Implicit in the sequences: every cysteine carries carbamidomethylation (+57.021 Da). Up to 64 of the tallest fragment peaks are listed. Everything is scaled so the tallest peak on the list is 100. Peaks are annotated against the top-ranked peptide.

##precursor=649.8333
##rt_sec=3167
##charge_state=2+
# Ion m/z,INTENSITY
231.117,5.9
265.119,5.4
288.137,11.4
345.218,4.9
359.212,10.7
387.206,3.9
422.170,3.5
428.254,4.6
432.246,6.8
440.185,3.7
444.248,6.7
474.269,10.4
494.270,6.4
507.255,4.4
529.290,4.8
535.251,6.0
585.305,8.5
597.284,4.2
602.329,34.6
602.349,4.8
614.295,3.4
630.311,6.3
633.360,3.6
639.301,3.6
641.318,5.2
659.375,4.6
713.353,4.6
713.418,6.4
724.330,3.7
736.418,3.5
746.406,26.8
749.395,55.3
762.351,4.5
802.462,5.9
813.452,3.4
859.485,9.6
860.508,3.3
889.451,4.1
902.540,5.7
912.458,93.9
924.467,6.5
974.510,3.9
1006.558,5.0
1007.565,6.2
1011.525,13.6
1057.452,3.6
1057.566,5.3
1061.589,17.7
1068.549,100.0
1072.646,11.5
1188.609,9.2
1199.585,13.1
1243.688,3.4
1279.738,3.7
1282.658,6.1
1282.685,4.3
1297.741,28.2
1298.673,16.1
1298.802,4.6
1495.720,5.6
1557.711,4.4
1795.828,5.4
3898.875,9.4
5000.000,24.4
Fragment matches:
474.269 → y4
602.329 → y5
749.395 → y6
912.458 → y7
1011.525 → y8
1068.549 → y9
1199.585 → y10
231.117 → b2
288.137 → b3
387.206 → b4
585.305 → y5-NH3
359.212 → a4
641.318 → parent-NH3(2+)
Top candidate: VMGVYFQEVAR (very strong, 99%)
Elemental formula: C59H91N15O16S | Calculated monoisotopic mass: 1297.6489 Da | Mass error: +2.4 ppm | Intensity explained: 51% | Cleavages seen: 7 of 10 | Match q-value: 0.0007 | Measured neutral mass: 1297.652 Da | Order not fixed by the main ion series: E8-R11

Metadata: The origin of the sample is Adineta vaga. Proteins were proteolysed with trypsin. Source instrument: timsTOF Pro.